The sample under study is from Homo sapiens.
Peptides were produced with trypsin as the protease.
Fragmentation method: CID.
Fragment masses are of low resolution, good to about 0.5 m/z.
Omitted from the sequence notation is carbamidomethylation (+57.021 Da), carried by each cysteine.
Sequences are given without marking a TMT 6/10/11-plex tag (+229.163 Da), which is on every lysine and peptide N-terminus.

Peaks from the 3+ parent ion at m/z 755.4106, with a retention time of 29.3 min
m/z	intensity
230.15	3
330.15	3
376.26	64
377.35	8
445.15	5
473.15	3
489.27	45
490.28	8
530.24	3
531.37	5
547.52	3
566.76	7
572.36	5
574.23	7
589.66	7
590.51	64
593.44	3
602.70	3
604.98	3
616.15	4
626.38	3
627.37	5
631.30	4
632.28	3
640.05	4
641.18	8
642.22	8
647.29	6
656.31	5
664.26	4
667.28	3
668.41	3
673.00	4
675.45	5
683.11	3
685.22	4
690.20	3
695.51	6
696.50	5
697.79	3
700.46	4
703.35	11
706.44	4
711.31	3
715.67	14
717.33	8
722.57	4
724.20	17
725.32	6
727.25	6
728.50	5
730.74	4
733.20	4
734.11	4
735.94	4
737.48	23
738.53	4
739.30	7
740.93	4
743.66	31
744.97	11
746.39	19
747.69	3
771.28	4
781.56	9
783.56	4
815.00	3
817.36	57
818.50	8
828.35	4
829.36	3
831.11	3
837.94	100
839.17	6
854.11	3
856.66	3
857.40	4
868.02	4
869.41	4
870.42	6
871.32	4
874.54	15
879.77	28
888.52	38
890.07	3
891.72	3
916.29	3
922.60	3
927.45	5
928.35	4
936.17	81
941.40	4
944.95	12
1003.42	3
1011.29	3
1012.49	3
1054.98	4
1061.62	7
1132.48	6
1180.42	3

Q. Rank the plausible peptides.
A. GSSGEGLPFAEEGNLTIK
Assignment confidence: 0.99

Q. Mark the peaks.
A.
| m/z | ion |
|---|---|
| 376.26 | y1 |
| 377.35 | y1 iso1 |
| 489.27 | y2 |
| 490.28 | y2 iso1 |
| 590.51 | y3 |
| 647.29 | b5 |
| 703.35 | y4 |
| 724.20 | b13^2 or y11^2 |
| 781.56 | b14^2 |
| 817.36 | y5 or b7 |
| 837.94 | b15^2 |
| 874.54 | y6 |
| 888.52 | b16^2 |
| 936.17 | b17-H2O^2 |
| 944.95 | b17^2 |
| 1061.62 | b9 |

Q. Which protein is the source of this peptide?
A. Caskin-2 (CASKIN2, Q8WXE0), residues 944 to 961.

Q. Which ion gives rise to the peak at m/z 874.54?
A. The peak at m/z 874.54 belongs to y6, i.e. the last 6 residues (GNLTIK), charge 1+.

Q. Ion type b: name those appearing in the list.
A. b5, b9, b14, b15, b16 and b17.

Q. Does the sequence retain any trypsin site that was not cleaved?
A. No missed sites.